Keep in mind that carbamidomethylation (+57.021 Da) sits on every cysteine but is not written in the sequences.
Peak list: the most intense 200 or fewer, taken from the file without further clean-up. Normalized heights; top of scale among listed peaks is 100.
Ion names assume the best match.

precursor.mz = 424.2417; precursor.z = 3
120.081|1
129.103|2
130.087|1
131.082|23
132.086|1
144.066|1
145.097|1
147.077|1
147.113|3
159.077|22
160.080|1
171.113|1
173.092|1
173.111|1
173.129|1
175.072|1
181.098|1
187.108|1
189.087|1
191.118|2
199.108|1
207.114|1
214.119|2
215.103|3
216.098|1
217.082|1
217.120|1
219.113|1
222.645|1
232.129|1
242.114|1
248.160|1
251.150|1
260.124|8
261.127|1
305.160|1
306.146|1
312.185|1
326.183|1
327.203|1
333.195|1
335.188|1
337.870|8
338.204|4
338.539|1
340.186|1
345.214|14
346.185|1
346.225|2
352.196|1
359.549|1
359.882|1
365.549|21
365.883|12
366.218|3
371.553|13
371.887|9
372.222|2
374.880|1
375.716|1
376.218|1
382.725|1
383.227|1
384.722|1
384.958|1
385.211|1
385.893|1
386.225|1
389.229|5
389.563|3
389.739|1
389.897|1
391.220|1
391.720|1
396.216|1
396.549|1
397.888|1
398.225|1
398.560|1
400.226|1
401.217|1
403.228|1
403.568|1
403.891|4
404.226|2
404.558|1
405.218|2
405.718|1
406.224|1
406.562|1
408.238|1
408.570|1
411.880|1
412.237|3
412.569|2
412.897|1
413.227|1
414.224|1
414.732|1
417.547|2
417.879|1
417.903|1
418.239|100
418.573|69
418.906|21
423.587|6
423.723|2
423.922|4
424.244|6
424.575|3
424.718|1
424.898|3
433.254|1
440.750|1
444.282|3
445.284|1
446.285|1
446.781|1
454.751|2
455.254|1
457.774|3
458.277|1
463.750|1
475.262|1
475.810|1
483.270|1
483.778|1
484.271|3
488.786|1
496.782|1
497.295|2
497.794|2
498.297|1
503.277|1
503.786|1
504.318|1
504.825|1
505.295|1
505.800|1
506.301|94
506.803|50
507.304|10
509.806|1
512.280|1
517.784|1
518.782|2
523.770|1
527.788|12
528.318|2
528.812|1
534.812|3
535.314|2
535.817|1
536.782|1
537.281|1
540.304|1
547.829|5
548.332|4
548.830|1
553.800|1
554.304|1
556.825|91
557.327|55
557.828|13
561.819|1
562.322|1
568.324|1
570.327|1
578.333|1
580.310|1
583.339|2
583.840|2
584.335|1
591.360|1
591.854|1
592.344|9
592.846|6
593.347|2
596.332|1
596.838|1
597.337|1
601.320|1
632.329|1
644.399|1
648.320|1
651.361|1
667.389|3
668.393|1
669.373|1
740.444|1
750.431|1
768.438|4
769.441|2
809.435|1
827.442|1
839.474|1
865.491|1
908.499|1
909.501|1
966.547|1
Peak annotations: 129.103 (y1-H2O), 130.087 (y1-NH3), 131.082 (a2), 132.086 (a2 13C), 145.097 (internal-AT-CO), 147.113 (y1), 159.077 (b2), 160.080 (b2 13C), 171.113 (internal-TP-CO), 173.092 (internal-AT), 173.111 (y3 2+), 181.098 (internal-TP-H2O), 199.108 (internal-TP), 222.645 (y4 2+), 232.129 (a3), 242.114 (b3-H2O), 248.160 (y2), 260.124 (b3), 261.127 (b3 13C), 305.160 (b6-H2O 2+), 327.203 (y3-H2O), 337.870 (y9 3+), 338.204 (y9 3+ 13C), 338.539 (y9 3+ 13C2), 345.214 (y3), 371.553 (y10 3+), 371.887 (y10 3+ 13C), 372.222 (y10 3+ 13C2), 405.218 (b8-H2O 2+), 405.718 (b8-H2O 2+ 13C), 406.224 (b8-H2O 2+ 13C2), 414.224 (b8 2+), 418.239 (precursor-H2O 3+), 418.573 (precursor-H2O 3+ 13C), 418.906 (precursor-H2O 3+ 13C2), 424.244 (precursor 3+), 424.575 (precursor 3+ 13C), 444.282 (y4), 445.284 (y4 13C), 454.751 (b9-H2O 2+), 455.254 (b9-H2O 2+ 13C), 457.774 (y8 2+), 458.277 (y8 2+ 13C), 497.295 (y9-H2O 2+), 497.794 (y9-H2O 2+ 13C), 498.297 (y9-H2O 2+ 13C2), 503.277 (b10-H2O 2+), 506.301 (y9 2+), 506.803 (y9 2+ 13C), 507.304 (y9 2+ 13C2), 512.280 (b10 2+), 553.800 (b11-H2O 2+), 554.304 (b11-H2O 2+ 13C), 556.825 (y10 2+), 557.327 (y10 2+ 13C), 557.828 (y10 2+ 13C2), 568.324 (internal-PNRSL), 583.339 (y11-H2O 2+), 583.840 (y11-H2O 2+ 13C), 592.344 (y11 2+), 592.846 (y11 2+ 13C), 593.347 (y11 2+ 13C2), 644.399 (y6), 667.389 (internal-PNRSLV), 668.393 (internal-PNRSLV 13C), 809.435 (b8-H2O), 827.442 (b8), 908.499 (b9-H2O), 909.501 (b9-H2O 13C)
Peptide: SATPNRSLVPTK
Confidence: 0.99
Theoretical neutral mass: 1269.7041 Da; Precursor mass error: -0.7 ppm; Measured neutral mass: 1269.703 Da

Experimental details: Tandem mass spectra were obtained by HCD. The sample consists of synthetic peptides.